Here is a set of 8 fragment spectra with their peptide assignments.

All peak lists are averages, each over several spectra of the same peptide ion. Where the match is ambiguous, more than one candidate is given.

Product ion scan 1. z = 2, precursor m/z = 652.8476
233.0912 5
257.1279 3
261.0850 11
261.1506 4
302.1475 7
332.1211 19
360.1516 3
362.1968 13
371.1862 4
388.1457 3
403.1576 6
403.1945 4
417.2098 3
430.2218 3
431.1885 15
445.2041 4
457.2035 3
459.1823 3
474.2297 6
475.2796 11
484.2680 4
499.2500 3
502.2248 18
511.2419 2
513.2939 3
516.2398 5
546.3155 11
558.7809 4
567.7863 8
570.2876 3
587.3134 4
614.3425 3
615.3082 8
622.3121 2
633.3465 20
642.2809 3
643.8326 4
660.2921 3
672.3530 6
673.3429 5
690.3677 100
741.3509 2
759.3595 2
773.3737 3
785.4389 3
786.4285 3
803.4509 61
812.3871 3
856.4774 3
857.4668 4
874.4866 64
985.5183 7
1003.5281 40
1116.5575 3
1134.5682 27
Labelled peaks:
| m/z | ion |
|---|---|
| 261.1506 | y2 |
| 362.1968 | y3 |
| 475.2796 | y4 |
| 546.3155 | y5 |
| 633.3465 | y6 |
| 690.3677 | y7 |
| 803.4509 | y8 |
| 874.4866 | y9 |
| 1003.5281 | y10 |
| 1134.5682 | y11 |
| 567.7863 | y11(2+) |
| 302.1475 | b3 |
| 431.1885 | b4 |
| 502.2248 | b5 |
| 615.3082 | b6 |
| 759.3595 | b8 |
| 673.3429 | y7-NH3 |
| 785.4389 | y8-H2O |
| 786.4285 | y8-NH3 |
| 856.4774 | y9-H2O |
| 857.4668 | y9-NH3 |
| 985.5183 | y10-H2O |
| 1116.5575 | y11-H2O |
| 558.7809 | y11-H2O(2+) |
| 741.3509 | b8-H2O |
| 812.3871 | b9-H2O |
| 403.1945 | a4 |
| 474.2297 | a5 |
| 587.3134 | a6 |
| 643.8326 | precursor-H2O(2+) |
| 233.0912 | internal-ME-CO |
| 261.0850 | internal-ME |
| 332.1211 | internal-MEA |
| 360.1516 | internal-VME |
| 371.1862 | internal-EALG |
| 445.2041 | internal-MEAL |
Possible peptides:
#1 AVMEALGSALTNK [almost certain]
Calculated monoisotopic mass: 1303.6806 Da | Matched intensity: 89% | Backbone bonds with an ion: 10 of 12

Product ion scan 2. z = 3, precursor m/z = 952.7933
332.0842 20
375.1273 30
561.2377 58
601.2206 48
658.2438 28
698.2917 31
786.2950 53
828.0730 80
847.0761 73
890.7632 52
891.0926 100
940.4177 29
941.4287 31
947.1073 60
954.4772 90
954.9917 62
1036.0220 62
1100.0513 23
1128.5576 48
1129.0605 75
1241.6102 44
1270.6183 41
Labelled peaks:
| m/z | ion |
|---|---|
| 561.2377 | y4 |
| 698.2917 | y5 |
| 940.4177 | y7 |
| 954.4772 | y16(2+) |
| 1036.0220 | y17(2+) |
| 1100.0513 | y18(2+) |
| 1128.5576 | y19(2+) |
| 1241.6102 | y21(2+) |
| 847.0761 | y22(3+) |
| 890.7632 | y23(3+) |
| 375.1273 | b4 |
| 601.2206 | b6 |
| 658.2438 | b7 |
| 786.2950 | b8 |
| 947.1073 | precursor-NH3(3+) |
| 891.0926 | y23(3+)+i |
| 941.4287 | y7+i |
| 954.9917 | y16(2+)+i |
| 1129.0605 | y19(2+)+i |
Possible peptides:
#1 ADMGPEGQYSTLQVLVNILEHPEC(+57.02)R [highly likely]
Calculated monoisotopic mass: 2855.3582 Da | Matched intensity: 88% | Backbone bonds with an ion: 10 of 24

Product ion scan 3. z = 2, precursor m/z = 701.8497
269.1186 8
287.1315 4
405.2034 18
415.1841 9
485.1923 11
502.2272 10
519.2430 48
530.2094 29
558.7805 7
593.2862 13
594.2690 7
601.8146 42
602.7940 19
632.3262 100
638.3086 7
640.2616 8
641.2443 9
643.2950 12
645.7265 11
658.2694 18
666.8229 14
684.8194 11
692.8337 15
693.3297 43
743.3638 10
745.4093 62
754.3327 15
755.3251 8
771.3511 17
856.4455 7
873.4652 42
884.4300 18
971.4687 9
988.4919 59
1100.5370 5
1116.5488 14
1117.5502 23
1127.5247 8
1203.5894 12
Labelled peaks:
| m/z | ion |
|---|---|
| 405.2034 | y3 |
| 519.2430 | y4 |
| 632.3262 | y5 |
| 745.4093 | y6 |
| 873.4652 | y7 |
| 988.4919 | y8 |
| 1116.5488 | y9 |
| 558.7805 | y9(2+) |
| 1203.5894 | y10 |
| 287.1315 | b4 |
| 415.1841 | b5 |
| 530.2094 | b6 |
| 658.2694 | b7 |
| 771.3511 | b8 |
| 884.4300 | b9 |
| 1127.5247 | b11 |
| 856.4455 | y7-NH3 |
| 971.4687 | y8-NH3 |
| 593.2862 | y10-H2O(2+) |
| 269.1186 | b4-H2O |
| 640.2616 | b7-H2O |
| 641.2443 | b7-NH3 |
| 754.3327 | b8-NH3 |
| 743.3638 | a8 |
| 692.8337 | precursor-H2O(2+) |
| 693.3297 | precursor-NH3(2+) |
| 755.3251 | b8-NH3+i |
Possible peptides:
#1 AGASQDQILNETR [almost certain]
Calculated monoisotopic mass: 1401.6848 Da | Matched intensity: 78% | Backbone bonds with an ion: 9 of 12

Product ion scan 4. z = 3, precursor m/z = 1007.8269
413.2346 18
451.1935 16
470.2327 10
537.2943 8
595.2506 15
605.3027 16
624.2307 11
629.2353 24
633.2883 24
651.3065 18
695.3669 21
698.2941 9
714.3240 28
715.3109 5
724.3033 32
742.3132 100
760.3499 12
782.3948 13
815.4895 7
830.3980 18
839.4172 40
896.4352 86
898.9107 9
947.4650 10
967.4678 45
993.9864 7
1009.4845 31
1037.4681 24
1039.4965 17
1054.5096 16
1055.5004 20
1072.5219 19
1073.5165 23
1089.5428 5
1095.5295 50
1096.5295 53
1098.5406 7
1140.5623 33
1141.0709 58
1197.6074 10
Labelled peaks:
| m/z | ion |
|---|---|
| 537.2943 | y5 |
| 695.3669 | y7 |
| 782.3948 | y8 |
| 839.4172 | y9 |
| 896.4352 | y10 |
| 967.4678 | y11 |
| 1095.5295 | y13 |
| 1140.5623 | y25(2+) |
| 629.2353 | b5 |
| 742.3132 | b6 |
| 1037.4681 | b9 |
| 451.1935 | b4-H2O |
| 724.3033 | b6-H2O |
| 714.3240 | a6 |
| 1096.5295 | y13+i |
| 1141.0709 | y25(2+)+i |
Possible peptides:
#1 AFSYC(+57.02)LPPTPSSSGFLTLGAAGGSGTSGFVK [highly likely]
Calculated monoisotopic mass: 3020.4590 Da | Matched intensity: 65% | Backbone bonds with an ion: 10 of 30

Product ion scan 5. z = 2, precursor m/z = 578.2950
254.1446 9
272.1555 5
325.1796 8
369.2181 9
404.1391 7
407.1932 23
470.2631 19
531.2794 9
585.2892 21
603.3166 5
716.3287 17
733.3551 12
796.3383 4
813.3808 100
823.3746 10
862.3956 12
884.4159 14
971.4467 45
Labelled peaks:
| m/z | ion |
|---|---|
| 369.2181 | y3 |
| 470.2631 | y4 |
| 585.2892 | y5 |
| 716.3287 | y6 |
| 813.3808 | y7 |
| 407.1932 | y7(2+) |
| 971.4467 | y9 |
| 272.1555 | b3 |
| 254.1446 | b3-H2O |
| 325.1796 | b4-H2O |
Possible peptides:
#1 ALSAPMDTPPR [almost certain]
Calculated monoisotopic mass: 1154.5754 Da | Matched intensity: 77% | Backbone bonds with an ion: 7 of 10

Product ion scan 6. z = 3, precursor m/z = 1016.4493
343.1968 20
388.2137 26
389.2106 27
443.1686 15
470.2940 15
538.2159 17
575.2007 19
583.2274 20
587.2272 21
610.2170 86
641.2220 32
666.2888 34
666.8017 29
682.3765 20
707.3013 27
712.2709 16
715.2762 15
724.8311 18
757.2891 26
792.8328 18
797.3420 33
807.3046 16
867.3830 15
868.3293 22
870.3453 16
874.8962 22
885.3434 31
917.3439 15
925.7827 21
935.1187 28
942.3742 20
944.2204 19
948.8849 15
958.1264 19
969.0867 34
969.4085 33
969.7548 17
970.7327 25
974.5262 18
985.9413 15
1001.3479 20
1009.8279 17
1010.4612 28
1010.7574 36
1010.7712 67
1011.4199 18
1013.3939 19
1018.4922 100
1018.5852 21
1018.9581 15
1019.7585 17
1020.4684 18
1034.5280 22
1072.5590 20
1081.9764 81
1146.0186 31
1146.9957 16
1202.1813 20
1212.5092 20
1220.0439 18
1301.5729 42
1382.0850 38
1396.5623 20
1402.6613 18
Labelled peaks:
| m/z | ion |
|---|---|
| 388.2137 | y4 |
| 1010.4612 | y9 |
| 666.2888 | y12(2+) |
| 1081.9764 | y21(2+) |
| 1146.0186 | y22(2+) |
| 969.0867 | y27(3+) |
| 610.2170 | b6 |
| 757.2891 | b7 |
| 885.3434 | b8 |
| 942.3742 | b9 |
| 1013.3939 | b10 |
| 715.2762 | y13-NH3(2+) |
| 868.3293 | b8-NH3 |
| 1010.7712 | precursor-NH3(3+) |
| 666.8017 | y12(2+)+i |
| 969.4085 | y27(3+)+i |
| 969.7548 | y27(3+)+2i |
Possible peptides:
#1 AAGSC(+57.02)YFQGAGMVTTVDPSHDSC(+57.02)LFPGSK [highly likely]
Calculated monoisotopic mass: 3046.3259 Da | Matched intensity: 36% | Backbone bonds with an ion: 9 of 28

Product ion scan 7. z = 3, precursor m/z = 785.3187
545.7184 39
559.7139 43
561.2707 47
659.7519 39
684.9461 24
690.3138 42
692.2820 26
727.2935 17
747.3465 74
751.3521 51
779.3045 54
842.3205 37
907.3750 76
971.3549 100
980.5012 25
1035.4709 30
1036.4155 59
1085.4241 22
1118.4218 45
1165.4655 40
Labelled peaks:
| m/z | ion |
|---|---|
| 561.2707 | y4 |
| 747.3465 | y5 |
| 907.3750 | y6 |
| 1036.4155 | y7 |
| 1165.4655 | y8 |
| 692.2820 | y10(2+) |
| 684.9461 | y16(3+) |
| 727.2935 | b7 |
| 842.3205 | b8 |
| 971.3549 | b9 |
| 1118.4218 | b10 |
| 559.7139 | b10(2+) |
| 659.7519 | b12(2+) |
| 779.3045 | precursor-H2O(3+) |
Possible peptides:
#1 DADGRPDDEFAEEC(+57.02)WNYHK [almost certain]
Calculated monoisotopic mass: 2352.9342 Da | Matched intensity: 76% | Backbone bonds with an ion: 10 of 18

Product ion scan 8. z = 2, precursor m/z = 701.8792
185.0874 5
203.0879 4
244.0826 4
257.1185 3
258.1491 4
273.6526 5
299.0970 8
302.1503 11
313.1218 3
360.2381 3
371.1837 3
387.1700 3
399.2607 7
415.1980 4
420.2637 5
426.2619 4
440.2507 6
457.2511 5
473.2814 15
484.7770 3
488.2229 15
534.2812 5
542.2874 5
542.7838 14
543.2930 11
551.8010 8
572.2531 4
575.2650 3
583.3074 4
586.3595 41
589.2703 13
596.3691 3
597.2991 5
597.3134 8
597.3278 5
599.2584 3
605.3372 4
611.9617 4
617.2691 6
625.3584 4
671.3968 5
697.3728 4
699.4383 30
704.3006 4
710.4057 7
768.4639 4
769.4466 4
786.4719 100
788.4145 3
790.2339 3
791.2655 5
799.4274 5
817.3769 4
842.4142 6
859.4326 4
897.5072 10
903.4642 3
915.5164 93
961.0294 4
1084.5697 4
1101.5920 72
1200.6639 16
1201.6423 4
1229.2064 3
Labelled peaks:
| m/z | ion |
|---|---|
| 473.2814 | y4 |
| 586.3595 | y5 |
| 699.4383 | y6 |
| 786.4719 | y7 |
| 915.5164 | y8 |
| 1101.5920 | y9 |
| 1200.6639 | y10 |
| 302.1503 | b3 |
| 488.2229 | b4 |
| 617.2691 | b5 |
| 704.3006 | b6 |
| 817.3769 | b7 |
| 768.4639 | y7-H2O |
| 769.4466 | y7-NH3 |
| 897.5072 | y8-H2O |
| 1084.5697 | y9-NH3 |
| 542.2874 | y9-H2O(2+) |
| 542.7838 | y9-NH3(2+) |
| 599.2584 | b5-H2O |
| 589.2703 | a5 |
| 415.1980 | internal-VWE |
| 543.2930 | y9-NH3(2+)+i |
Possible peptides:
#1 AMVWESLLNLAR [almost certain]
Calculated monoisotopic mass: 1401.7439 Da | Matched intensity: 72% | Backbone bonds with an ion: 7 of 11

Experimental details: This one is from Zea mays. Tandem mass spectra were obtained by CID.